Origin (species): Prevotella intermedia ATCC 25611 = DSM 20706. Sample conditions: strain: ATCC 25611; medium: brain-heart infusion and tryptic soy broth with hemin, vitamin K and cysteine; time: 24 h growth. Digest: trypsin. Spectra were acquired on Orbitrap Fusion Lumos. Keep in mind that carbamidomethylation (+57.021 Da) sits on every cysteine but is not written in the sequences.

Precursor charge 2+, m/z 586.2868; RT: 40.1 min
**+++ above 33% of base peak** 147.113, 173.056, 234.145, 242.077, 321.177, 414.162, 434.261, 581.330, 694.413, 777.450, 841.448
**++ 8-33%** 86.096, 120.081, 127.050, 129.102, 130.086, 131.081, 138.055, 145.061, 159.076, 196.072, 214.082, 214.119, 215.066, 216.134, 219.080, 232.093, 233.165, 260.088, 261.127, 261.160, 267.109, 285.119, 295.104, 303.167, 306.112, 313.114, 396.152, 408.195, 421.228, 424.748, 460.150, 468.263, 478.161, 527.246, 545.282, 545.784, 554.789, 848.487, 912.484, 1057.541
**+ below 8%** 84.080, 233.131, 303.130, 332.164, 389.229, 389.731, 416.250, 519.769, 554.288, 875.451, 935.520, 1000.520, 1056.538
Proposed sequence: N[Deamidated]GSAM[Oxidation]LFLSSK (confidence 0.99)
Modifications: deamidation on N1 and oxidation on M5; Error: -0.0 ppm; Share of listed intensity explained: 85%; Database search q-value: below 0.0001; Measured neutral mass: 1170.559 Da; Residues whose order the peaks leave open: none
Annotation:
84.080	imm. K-NH3
86.096	imm. L/I
120.081	imm. F
129.102	y1-H2O
130.086	y1-NH3
131.081	SA-CO internal
145.061	a2
147.113	y1
159.076	SA internal
173.056	b2
216.134	y2-H2O
219.080	AM[Oxidation] internal
232.093	a3
233.131	M[Oxidation]L-CO internal
233.165	LF-CO internal
234.145	y2
242.077	b3-H2O
260.088	b3
261.127	M[Oxidation]L internal
261.160	LF internal
303.167	y3-H2O
306.112	SAM[Oxidation] internal
313.114	b4-H2O
321.177	y3
332.164	AM[Oxidation]L internal
389.229	y7-CH4SO 2+
408.195	M[Oxidation]LF internal
414.162	b5-CH4SO
416.250	y4-H2O
421.228	y7 2+
434.261	y4
460.150	b5-H2O
478.161	b5
519.769	y10-H2O 2+
527.246	b6-CH4SO
554.288	precursor-CH4SO 2+
554.789	precursor-CH4SO 2+ 13C
581.330	y5
694.413	y6
777.450	y7-CH4SO
841.448	y7
848.487	y8-CH4SO
912.484	y8
935.520	y9-CH4SO
1056.538	y10